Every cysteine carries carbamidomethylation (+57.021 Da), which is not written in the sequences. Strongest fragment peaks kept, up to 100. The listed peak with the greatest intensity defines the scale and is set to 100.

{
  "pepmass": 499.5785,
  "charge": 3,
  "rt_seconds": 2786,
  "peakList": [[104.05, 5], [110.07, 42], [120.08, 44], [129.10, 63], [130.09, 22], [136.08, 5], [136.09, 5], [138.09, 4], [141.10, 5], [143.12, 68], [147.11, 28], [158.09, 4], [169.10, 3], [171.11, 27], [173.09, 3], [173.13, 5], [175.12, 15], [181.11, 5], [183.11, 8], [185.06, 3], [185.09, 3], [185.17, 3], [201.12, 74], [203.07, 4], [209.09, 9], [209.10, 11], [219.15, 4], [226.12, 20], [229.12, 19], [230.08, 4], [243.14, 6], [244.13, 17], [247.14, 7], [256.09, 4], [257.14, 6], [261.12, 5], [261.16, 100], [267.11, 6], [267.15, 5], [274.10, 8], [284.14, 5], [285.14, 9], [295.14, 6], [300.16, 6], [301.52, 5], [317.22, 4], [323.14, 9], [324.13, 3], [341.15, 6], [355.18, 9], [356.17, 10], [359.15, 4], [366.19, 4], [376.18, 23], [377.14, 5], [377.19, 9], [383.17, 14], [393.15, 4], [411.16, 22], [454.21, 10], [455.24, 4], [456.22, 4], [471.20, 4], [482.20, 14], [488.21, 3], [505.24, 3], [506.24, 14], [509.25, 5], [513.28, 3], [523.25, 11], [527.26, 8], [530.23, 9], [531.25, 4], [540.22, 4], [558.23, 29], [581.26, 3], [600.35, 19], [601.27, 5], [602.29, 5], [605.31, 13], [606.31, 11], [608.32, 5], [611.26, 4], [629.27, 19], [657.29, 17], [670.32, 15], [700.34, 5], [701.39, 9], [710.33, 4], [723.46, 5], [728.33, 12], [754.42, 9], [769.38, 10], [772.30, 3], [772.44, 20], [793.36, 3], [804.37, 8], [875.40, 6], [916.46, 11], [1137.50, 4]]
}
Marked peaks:
ion	m/z
y1+ +K	147.11
y2+ +N	261.16
y3+ +N[Deamidated]	376.18
y4+ +F	523.25
y5+ +F	670.32
y6+ +V	769.38
y7+ +F	916.46
y8++ +H	527.26
b2+ +VA	171.11
b6+	581.26
b7+ +F	728.33
y1-H2O+	129.10
y1-NH3+	130.09
y2-H2O+	243.14
y2-NH3+	244.13
y3-NH3+	359.15
y4-H2O+	505.24
b7-H2O+	710.33
a2+	143.12
a7+	700.34
int(ASD-H2O)	256.09
int(ASD)	274.10
int(DAH)	324.13
int(AHF)	356.17
int(FN[Deamidated]N)	377.14
int(SDAH)	411.16
int(AHFV)	455.24
int(DAHF)	471.20
Imm-H	110.07
Imm-F	120.08
Match: VASDAHFVFFN[Deamidated]NK [99%]
Modified residues: deamidation on N11; Error: +2.7 ppm; Intensity explained: 49%; Backbone bonds with an ion: 9 of 12; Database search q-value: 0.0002; Protein match: TerD family protein (OGH68_16525, A0ABY6IAE5); Protein positions: 54-66; Taxon: Streptomyces peucetius; Neutral mass: 1495.714 Da; Residues the ladder does not order: V1-A2, S3-A5

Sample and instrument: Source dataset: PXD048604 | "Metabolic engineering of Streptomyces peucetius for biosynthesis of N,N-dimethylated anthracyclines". This sample is of Streptomyces peucetius subsp. caesius origin. Protease for the digest: trypsin. Peptides were fragmented with HCD and the spectra were recorded on Q Exactive HF.